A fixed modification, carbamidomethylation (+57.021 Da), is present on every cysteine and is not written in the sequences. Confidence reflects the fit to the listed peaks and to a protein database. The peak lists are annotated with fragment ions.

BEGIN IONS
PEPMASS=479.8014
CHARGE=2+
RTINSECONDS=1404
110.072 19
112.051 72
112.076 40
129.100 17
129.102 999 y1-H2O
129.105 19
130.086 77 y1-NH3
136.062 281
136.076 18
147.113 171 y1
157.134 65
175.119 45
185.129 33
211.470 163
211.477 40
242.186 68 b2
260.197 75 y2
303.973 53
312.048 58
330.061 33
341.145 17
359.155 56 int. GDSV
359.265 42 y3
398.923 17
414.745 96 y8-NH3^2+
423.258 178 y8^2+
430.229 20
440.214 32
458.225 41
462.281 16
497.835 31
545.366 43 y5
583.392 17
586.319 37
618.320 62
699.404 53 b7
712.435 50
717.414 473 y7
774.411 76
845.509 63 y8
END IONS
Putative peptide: LKGDSVVLK (confidence 99%)
Mods: none; Formula: C43H79N11O13; Calculated monoisotopic mass: 957.5859 Da; Precursor mass error: +2.5 ppm; Explained intensity: 64%; Bonds covered: 6 of 8; Order taken from the database: G3-D4, S5-V6

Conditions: The sample material stems from Mus musculus. Sample conditions: material: brain hemisphere dissociated cells; genotype: wild type (R6/2 littermate); treatment: not cross-linked; extract: oligo(dT) pull-down of RNA-bound peptides; method: Q Exactive HF, C18 nanoLC, DDA. Digest: trypsin. Fragment ions were generated by HCD.